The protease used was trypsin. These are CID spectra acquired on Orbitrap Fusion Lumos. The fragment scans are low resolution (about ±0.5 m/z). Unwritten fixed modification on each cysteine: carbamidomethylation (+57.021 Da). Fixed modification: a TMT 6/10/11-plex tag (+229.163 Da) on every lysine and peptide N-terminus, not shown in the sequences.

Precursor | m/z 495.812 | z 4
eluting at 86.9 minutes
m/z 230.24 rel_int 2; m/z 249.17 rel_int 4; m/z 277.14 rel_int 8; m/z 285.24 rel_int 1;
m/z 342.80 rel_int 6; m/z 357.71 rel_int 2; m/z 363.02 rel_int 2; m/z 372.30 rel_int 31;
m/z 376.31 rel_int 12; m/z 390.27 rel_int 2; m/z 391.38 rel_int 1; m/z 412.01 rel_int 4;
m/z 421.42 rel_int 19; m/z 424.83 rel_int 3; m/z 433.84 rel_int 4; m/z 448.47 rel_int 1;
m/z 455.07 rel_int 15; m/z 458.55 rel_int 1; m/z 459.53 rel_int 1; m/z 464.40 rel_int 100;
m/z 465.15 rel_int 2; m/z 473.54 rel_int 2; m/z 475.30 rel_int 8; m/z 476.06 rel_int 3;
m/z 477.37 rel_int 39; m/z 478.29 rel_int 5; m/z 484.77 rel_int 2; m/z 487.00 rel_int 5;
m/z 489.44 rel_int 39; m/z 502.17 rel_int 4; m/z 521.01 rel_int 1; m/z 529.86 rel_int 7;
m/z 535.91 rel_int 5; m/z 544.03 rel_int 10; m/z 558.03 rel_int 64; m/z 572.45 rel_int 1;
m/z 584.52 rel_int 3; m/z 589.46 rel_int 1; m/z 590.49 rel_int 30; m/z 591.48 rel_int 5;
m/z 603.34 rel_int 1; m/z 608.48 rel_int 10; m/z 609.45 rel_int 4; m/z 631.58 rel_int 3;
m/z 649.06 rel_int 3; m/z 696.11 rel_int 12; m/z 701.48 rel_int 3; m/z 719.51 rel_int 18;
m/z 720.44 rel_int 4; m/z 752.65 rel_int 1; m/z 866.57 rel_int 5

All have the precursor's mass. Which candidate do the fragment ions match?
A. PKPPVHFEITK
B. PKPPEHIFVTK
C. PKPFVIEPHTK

A - PKPPVHFEITK. The matched b and y ions number 19 for A, 10 for B and 9 for C.

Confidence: 0.99
Assignments:
| m/z | ion |
|---|---|
| 342.80 | b2++ |
| 372.30 | b6+++ |
| 376.31 | y1 |
| 421.42 | b7+++ |
| 424.83 | y5-H2O++ |
| 433.84 | y5++ |
| 464.40 | b8+++ |
| 477.37 | y2 |
| 478.29 | y2 iso1 |
| 489.44 | b5++ |
| 558.03 | b6++ |
| 590.49 | y3 |
| 631.58 | b7++ |
| 649.06 | y9++ |
| 696.11 | b8++ |
| 701.48 | y4-H2O |
| 719.51 | y4 |
| 720.44 | y4 iso1 |
| 866.57 | y5 |